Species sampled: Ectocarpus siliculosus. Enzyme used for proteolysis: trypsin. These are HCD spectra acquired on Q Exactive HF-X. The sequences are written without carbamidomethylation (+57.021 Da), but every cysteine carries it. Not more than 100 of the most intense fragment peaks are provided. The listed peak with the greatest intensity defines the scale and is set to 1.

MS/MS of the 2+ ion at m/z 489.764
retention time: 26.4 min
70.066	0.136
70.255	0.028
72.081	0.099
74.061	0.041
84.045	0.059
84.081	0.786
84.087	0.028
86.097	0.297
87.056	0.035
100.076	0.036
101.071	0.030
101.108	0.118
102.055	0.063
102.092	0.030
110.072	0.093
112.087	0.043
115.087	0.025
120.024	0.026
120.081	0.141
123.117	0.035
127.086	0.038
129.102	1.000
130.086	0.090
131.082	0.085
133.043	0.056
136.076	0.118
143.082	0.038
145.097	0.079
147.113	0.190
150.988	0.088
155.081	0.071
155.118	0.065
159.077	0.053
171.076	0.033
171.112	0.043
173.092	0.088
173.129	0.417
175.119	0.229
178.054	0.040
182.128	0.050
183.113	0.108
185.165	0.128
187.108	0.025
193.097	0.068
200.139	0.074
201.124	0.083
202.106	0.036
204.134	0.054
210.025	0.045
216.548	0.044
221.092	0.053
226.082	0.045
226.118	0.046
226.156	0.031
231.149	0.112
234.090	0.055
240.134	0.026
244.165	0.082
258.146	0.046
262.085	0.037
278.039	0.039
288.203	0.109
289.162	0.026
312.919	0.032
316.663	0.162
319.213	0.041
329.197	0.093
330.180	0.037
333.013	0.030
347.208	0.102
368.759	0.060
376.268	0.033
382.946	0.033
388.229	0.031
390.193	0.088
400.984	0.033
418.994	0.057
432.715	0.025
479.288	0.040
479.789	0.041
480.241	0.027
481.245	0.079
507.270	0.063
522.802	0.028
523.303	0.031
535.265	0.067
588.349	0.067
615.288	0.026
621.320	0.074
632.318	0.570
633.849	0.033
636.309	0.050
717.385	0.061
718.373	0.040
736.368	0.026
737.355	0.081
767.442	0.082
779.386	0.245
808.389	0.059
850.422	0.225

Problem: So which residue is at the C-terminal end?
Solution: It is arginine (R).

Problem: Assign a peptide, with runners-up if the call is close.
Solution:
  KAFPCVTR, probability 98%

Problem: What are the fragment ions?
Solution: 70.066 = immonium P, 72.081 = immonium V, 74.061 = immonium T, 84.081 = immonium K-NH3, 101.108 = a(1), 112.087 = immonium R-NH3, 120.081 = immonium F, 133.043 = immonium C(cam), 175.119 = y(1), 182.128 = b(2)-H2O, 183.113 = b(2)-NH3, 200.139 = b(2), 316.663 = y(5)^2, 319.213 = a(3), 329.197 = b(3)-H2O, 330.180 = b(3)-NH3, 347.208 = b(3), 390.193 = y(6)^2, 481.245 = prec-NH3^2, 535.265 = y(4), 615.288 = y(5)-NH3, 632.318 = y(5), 779.386 = y(6), 850.422 = y(7)

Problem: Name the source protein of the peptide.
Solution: Eukaryotic elongation factor-1 B gamma (EEF1Bgamma, D7G6C4), residues 180 to 187.

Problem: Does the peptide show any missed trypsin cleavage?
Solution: After K1; 1 in total.